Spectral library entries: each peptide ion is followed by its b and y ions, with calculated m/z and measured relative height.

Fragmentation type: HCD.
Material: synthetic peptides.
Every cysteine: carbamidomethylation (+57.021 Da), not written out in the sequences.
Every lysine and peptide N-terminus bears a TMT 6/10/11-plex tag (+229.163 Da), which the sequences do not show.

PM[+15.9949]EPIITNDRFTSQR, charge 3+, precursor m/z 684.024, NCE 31
```
175.119; 60% [y1]
397.717; 100% [y6 2+]
603.301; 40% [b3]
638.326; 20% [y5]
724.386; 80% [y12 2+]
813.438; 40% [b5]
938.477; 40% [b14 2+]
```

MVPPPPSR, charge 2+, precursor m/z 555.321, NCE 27
```
175.119; 25% [y1]
262.151; 2% [y2]
277.158; 2% [y5 2+]
361.211; 40% [b1]
456.257; 3% [y4]
460.279; 100% [b2]
553.309; 7% [y5]
557.332; 6% [b3]
650.362; 82% [y6]
749.430; 16% [y7]
935.522; 5% [b7]
```

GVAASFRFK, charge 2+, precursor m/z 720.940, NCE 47
```
287.192; 100% [b1]
376.276; 63% [y1]
386.260; 78% [b2]
457.297; 62% [b3]
523.344; 38% [y2]
528.334; 51% [b4]
615.366; 40% [b5]
679.445; 5% [y3]
762.435; 10% [b6]
826.514; 5% [y4]
913.546; 5% [y5]
984.583; 5% [y6]
1055.620; 7% [y7]
```

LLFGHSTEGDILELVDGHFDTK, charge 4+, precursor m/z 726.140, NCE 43
```
343.254; 29% [b1]
376.276; 32% [y1]
399.247; 26% [b5 2+]
438.742; 8% [y5 2+]
442.763; 21% [b6 2+]
456.338; 34% [b2]
477.323; 63% [y2]
524.767; 5% [y7 2+]
557.808; 7% [b8 2+]
586.319; 5% [b9 2+]
592.350; 41% [y3]
603.407; 28% [b3]
643.833; 89% [b10 2+]
660.428; 100% [b4]
700.375; 14% [b11 2+]
739.419; 52% [y4]
797.487; 12% [b5]
821.438; 6% [b13 2+]
876.478; 7% [y5]
933.499; 18% [y6]
1048.526; 12% [y7]
1147.594; 7% [y8]
1260.679; 4% [y9]
1286.658; 4% [b10]
1389.721; 3% [y10]
```

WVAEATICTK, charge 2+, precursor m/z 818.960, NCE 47
```
376.276; 25% [y1]
416.250; 100% [b1]
477.323; 15% [y2]
515.318; 43% [b2]
586.355; 25% [b3]
637.354; 13% [y3]
715.398; 27% [b4]
750.438; 4% [y4]
786.435; 11% [b5]
851.486; 3% [y5]
887.482; 3% [b6]
922.523; 2% [y6]
```

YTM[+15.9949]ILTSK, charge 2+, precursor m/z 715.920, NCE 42
```
376.276; 66% [y1]
393.234; 100% [b1]
463.308; 73% [y2]
494.281; 70% [b2]
564.355; 70% [y3]
641.317; 15% [b3]
677.440; 49% [y4]
754.401; 5% [b4]
790.524; 16% [y5]
867.485; 3% [b5]
```

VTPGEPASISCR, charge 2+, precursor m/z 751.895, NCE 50
```
175.119; 59% [y1]
329.239; 100% [b1]
335.150; 14% [y2]
422.182; 11% [y3]
430.286; 43% [b2]
535.266; 5% [y4]
584.361; 12% [b4]
622.298; 6% [y5]
693.335; 3% [y6]
713.403; 25% [b5]
790.388; 19% [y7]
976.452; 1% [y9]
1073.504; 3% [y10]
```

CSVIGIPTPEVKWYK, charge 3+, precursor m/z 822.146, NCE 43
```
363.213; 3% [y3 2+]
376.276; 43% [y1]
390.201; 41% [b1]
477.233; 71% [b2]
539.339; 30% [y2]
541.842; 5% [y4 2+]
576.301; 79% [b3]
591.376; 8% [y5 2+]
655.897; 1% [y6 2+]
689.385; 37% [b4]
704.424; 24% [y7 2+]
725.418; 28% [y3]
746.407; 100% [b5]
754.948; 3% [y8 2+]
803.474; 6% [y9 2+]
859.491; 28% [b6]
870.510; 3% [b12 2+]
1057.591; 2% [b8]
1082.676; 6% [y4]
1181.745; 3% [y5]
1407.840; 5% [y7]
1605.940; 2% [y9]
```

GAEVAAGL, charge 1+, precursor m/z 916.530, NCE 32
```
189.123; 1% [y2]
287.192; 9% [b1]
358.229; 18% [b2]
487.271; 100% [b3]
586.340; 80% [b4]
657.377; 81% [b5]
728.414; 44% [b6]
785.435; 17% [b7]
```

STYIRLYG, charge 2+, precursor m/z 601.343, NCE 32
```
239.103; 29% [y2]
317.202; 16% [b1]
352.187; 3% [y3]
418.250; 14% [b2]
425.753; 89% [b5 2+]
482.295; 20% [b6 2+]
508.288; 7% [y4]
563.827; 38% [b7 2+]
581.313; 100% [b3]
621.372; 7% [y5]
694.397; 34% [b4]
784.435; 12% [y6]
885.483; 32% [y7]
```

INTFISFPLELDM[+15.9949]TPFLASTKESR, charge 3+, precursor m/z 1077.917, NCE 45
```
175.119; 14% [y1]
262.151; 20% [y2]
343.254; 33% [b1]
374.729; 2% [y4 2+]
391.194; 3% [y3]
457.297; 37% [b2]
468.769; 1% [y6 2+]
504.288; 2% [y7 2+]
558.345; 79% [b3]
560.830; 2% [y8 2+]
634.364; 3% [y9 2+]
682.890; 20% [y10 2+]
705.413; 100% [b4]
733.414; 2% [y11 2+]
748.451; 5% [y4]
818.497; 55% [b5]
849.499; 6% [y5]
905.529; 65% [b6]
936.531; 11% [y6]
1007.568; 20% [y7]
1052.598; 22% [b7]
1120.652; 12% [y8]
1149.651; 2% [b8]
1262.735; 2% [b9]
1267.721; 9% [y9]
1364.774; 35% [y10]
1465.821; 3% [y11]
1504.861; 2% [b11]
1619.888; 2% [b12]
```

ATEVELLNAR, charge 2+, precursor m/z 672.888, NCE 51
```
175.119; 50% [y1]
246.156; 11% [y2]
301.207; 30% [b1]
360.199; 5% [y3]
402.255; 21% [b2]
473.283; 4% [y4]
531.298; 100% [b3]
586.367; 10% [y5]
630.366; 44% [b4]
715.410; 5% [y6]
759.409; 48% [b5]
814.478; 3% [y7]
872.493; 3% [b6]
```